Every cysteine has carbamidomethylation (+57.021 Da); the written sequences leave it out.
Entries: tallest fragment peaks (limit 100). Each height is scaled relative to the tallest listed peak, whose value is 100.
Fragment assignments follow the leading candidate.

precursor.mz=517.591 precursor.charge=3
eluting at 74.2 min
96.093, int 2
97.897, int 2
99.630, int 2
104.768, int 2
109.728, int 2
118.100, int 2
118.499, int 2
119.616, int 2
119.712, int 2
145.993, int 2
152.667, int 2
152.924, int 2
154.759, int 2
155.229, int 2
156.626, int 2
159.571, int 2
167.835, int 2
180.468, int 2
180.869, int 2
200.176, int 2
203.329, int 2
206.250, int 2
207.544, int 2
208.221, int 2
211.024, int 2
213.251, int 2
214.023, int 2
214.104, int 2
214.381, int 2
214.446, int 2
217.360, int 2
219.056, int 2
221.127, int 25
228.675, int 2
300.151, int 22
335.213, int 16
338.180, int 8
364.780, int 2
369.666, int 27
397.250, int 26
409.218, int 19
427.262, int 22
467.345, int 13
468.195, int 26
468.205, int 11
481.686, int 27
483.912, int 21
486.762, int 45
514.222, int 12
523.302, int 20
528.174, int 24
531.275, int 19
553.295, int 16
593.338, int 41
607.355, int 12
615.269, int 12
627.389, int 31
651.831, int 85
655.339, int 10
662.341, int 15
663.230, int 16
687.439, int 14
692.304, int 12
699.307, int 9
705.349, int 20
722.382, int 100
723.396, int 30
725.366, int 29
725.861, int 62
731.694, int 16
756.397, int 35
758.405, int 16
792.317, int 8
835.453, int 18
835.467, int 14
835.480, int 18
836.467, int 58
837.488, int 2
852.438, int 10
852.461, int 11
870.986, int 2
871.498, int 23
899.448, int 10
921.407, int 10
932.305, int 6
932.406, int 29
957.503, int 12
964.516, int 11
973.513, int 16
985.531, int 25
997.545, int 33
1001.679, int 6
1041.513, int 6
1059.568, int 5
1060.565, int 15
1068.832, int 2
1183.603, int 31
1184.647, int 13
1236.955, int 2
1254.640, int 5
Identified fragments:
409.22  y3 +FSR
593.34  y5 +AL
722.38  y6 +E
835.47  y7 +L
486.76  y8 2+ +H
651.83  y11 2+ +GWS
725.37  y12 2+ +F
483.91  y12 3+
705.35  y6-NH3
221.13  a2
338.18  SHL internal
468.20  GWSH internal
Candidates, best first: {"TFGWSHLEALFSR": "99%"}
Chemical formula: C73H103N19O19 | Monoisotopic mass: 1549.7678 Da | Matched intensity: 30% | Cleavages seen: 7 of 12 | From protein: Nuclear body protein SP140 (SP140, Q13342) | Position in protein: 105-117

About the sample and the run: Derived from Homo sapiens. Conditions of this sample: material: esophagogastric junction tissue. Digested with trypsin. Mass spectrometer: autoflex.